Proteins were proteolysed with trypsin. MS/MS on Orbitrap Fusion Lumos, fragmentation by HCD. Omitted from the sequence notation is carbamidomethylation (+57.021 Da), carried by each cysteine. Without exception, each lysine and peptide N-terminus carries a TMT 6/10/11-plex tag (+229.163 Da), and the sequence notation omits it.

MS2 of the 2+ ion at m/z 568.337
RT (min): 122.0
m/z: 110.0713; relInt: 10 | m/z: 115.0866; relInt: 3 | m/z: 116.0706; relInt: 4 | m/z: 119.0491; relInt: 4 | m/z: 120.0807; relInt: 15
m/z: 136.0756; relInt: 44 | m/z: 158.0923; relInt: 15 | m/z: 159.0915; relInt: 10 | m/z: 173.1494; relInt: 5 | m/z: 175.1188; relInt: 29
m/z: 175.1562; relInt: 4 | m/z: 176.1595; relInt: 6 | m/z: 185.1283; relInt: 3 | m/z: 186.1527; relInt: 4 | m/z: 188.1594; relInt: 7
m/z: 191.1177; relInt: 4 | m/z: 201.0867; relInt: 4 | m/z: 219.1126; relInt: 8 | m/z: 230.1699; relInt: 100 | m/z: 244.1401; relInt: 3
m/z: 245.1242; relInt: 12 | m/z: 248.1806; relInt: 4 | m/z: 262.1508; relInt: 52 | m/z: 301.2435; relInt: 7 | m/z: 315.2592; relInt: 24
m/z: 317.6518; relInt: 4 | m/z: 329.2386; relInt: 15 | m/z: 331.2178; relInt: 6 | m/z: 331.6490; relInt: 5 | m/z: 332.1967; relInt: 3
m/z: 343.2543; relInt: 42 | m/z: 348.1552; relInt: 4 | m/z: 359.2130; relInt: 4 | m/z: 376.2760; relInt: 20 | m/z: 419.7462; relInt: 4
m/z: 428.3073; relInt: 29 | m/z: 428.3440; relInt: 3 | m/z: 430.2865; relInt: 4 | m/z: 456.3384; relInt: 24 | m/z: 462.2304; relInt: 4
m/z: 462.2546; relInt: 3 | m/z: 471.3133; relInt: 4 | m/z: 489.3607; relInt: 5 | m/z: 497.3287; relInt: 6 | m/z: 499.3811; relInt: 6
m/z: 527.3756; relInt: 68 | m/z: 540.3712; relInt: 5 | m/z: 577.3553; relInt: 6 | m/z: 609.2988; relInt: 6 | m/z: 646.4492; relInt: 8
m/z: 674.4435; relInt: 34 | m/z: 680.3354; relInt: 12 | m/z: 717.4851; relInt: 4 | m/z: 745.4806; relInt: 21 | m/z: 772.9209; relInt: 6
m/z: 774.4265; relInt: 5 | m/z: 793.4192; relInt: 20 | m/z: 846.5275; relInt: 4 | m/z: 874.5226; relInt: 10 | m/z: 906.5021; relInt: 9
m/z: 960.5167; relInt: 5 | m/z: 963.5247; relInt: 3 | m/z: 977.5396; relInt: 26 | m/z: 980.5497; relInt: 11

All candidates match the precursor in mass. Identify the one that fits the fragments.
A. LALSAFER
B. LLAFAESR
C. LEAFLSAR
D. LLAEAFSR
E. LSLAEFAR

It's B: LLAFAESR.

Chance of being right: 0.99
Explained peaks: [(230.1699, "cleaved tag"), (527.3756, "b3+"), (262.1508, "y2+"), (343.2543, "b1+"), (674.4435, "b4+"), (175.1188, "y1+"), (456.3384, "b2+"), (315.2592, "a1+"), (745.4806, "b5+"), (793.4192, "y7+"), (120.0807, "imm(F)"), (158.0923, "y1-NH3+"), (680.3354, "y6+"), (245.1242, "y2-NH3+"), (874.5226, "b6+"), (219.1126, "int. AF"), (646.4492, "a4+"), (499.3811, "a3+"), (609.2988, "y5+"), (846.5275, "a6+"), (462.2304, "y4+"), (201.0867, "int. AE"), (348.1552, "int. FAE"), (191.1177, "int. AF-CO"), (717.4851, "a5+"), (332.1967, "int. LAF"), (244.1401, "y2-H2O+"), (428.3440, "a2+"), (185.1283, "int. LA")]